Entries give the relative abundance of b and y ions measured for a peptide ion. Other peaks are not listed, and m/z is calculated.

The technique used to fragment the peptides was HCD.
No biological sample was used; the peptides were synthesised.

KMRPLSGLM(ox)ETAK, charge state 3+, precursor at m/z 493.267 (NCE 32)
147.113 [504] (y1);
218.150 [163] (y2);
298.141 [17] (y5 2+);
313.694 [21] (b5 2+);
319.198 [172] (y3);
354.683 [37] (y6 2+);
357.210 [42] (b6 2+);
383.194 [20] (y7 2+);
385.721 [35] (b7 2+);
416.244 [28] (b3);
426.710 [33] (y8 2+);
442.263 [82] (b8 2+);
448.240 [141] (y4);
515.780 [64] (b9 2+);
531.779 [25] (y10 2+);
580.302 [56] (b10 2+);
595.276 [239] (y5);
609.829 [192] (y11 2+);
626.381 [22] (b5);
630.826 [54] (b11 2+);
666.344 [151] (b12 2+);
675.349 [999] (y12 2+);
708.360 [47] (y6);
713.413 [21] (b6);
765.381 [98] (y7);
770.434 [80] (b7);
852.413 [83] (y8);
883.518 [63] (b8);
1062.550 [29] (y10)

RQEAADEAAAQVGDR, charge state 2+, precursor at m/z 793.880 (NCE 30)
175.119 [999] (y1);
285.167 [73] (b2);
290.146 [18] (y2);
347.167 [65] (y3);
400.680 [23] (b7 2+);
414.210 [228] (b3);
436.199 [101] (b8 2+);
446.236 [50] (y4);
471.717 [131] (b9 2+);
507.236 [86] (b10 2+);
556.284 [87] (b5);
571.265 [29] (b11 2+);
574.294 [88] (y5);
620.799 [24] (b12 2+);
645.331 [55] (y6);
671.311 [974] (b6);
706.824 [27] (b14 2+);
716.369 [64] (y7);
787.406 [278] (y8);
800.353 [220] (b7);
871.390 [99] (b8);
916.448 [751] (y9);
942.428 [116] (b9);
1013.465 [150] (b10);
1031.475 [60] (y10);
1102.512 [54] (y11);
1141.523 [118] (b11);
1173.549 [157] (y12);
1240.592 [63] (b12);
1297.613 [21] (b13);
1302.592 [80] (y13);
1412.640 [415] (b14);
1430.651 [192] (y14)

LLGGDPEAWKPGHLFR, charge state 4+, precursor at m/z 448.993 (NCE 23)
175.119 [21] (y1);
227.175 [243] (b2);
363.706 [59] (y6 2+);
427.753 [61] (y7 2+);
446.575 [999] (y11 3+);
456.245 [39] (b5);
484.918 [130] (y12 3+);
503.925 [44] (y13 3+);
520.793 [73] (y8 2+);
522.932 [982] (y14 3+);
556.312 [147] (y9 2+);
560.627 [266] (y15 3+);
620.833 [84] (y10 2+);
669.359 [375] (y11 2+);
726.405 [77] (y6);
726.873 [25] (y12 2+);
755.383 [46] (y13 2+);
783.894 [108] (y14 2+)

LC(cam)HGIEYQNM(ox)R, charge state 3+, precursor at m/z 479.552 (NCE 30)
175.119 [238] (y1);
218.602 [38] (y3 2+);
234.605 [28] (b4 2+);
274.122 [88] (b2);
282.632 [67] (y4 2+);
291.147 [40] (b5 2+);
322.154 [158] (y2);
355.668 [164] (b6 2+);
364.163 [169] (y5 2+);
411.181 [167] (b3);
436.197 [999] (y3);
437.200 [324] (b7 2+);
468.202 [492] (b4);
513.737 [65] (y8 2+);
564.256 [682] (y4);
581.286 [487] (b5);
662.282 [85] (y10 2+);
710.329 [725] (b6);
727.319 [313] (y5);
856.362 [79] (y6);
873.392 [151] (b7);
1026.467 [38] (y8)

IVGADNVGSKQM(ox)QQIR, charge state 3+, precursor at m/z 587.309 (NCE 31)
175.119 [55] (y1);
213.160 [201] (b2);
270.181 [47] (b3);
288.203 [25] (y2);
341.218 [6] (b4);
410.211 [2] (y6 2+);
416.262 [25] (y3);
456.245 [4] (b5);
474.258 [11] (y7 2+);
517.774 [14] (y8 2+);
544.320 [25] (y4);
546.285 [125] (y9 2+);
570.288 [3] (b6);
595.819 [61] (y10 2+);
652.841 [105] (y11 2+);
669.357 [5] (b7);
691.356 [31] (y5);
710.354 [91] (y12 2+);
736.862 [2] (b14 2+);
745.873 [54] (y13 2+);
774.383 [999] (y14 2+);
819.414 [56] (y6);
823.918 [202] (y15 2+);
947.509 [17] (y7);
1034.541 [17] (y8);
1091.563 [95] (y9);
1190.631 [9] (y10);
1304.674 [2] (y11)

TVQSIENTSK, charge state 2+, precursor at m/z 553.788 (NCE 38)
147.113 [288] (y1);
201.123 [742] (b2);
234.145 [481] (y2);
329.182 [204] (b3);
335.193 [535] (y3);
346.185 [28] (y6 2+);
416.214 [39] (b4);
449.235 [843] (y4);
578.278 [999] (y5);
691.362 [407] (y6);
778.394 [754] (y7);
906.453 [351] (y8);
1005.521 [11] (y9)

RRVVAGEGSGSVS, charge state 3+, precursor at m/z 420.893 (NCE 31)
106.050 [304] (y1);
205.118 [42] (y2);
320.206 [15] (b6 2+);
384.727 [77] (b7 2+);
413.238 [77] (b8 2+);
456.754 [98] (b9 2+);
485.265 [354] (b10 2+);
528.781 [999] (b11 2+);
578.315 [85] (b12 2+);
969.522 [14] (b10);
1056.554 [9] (b11)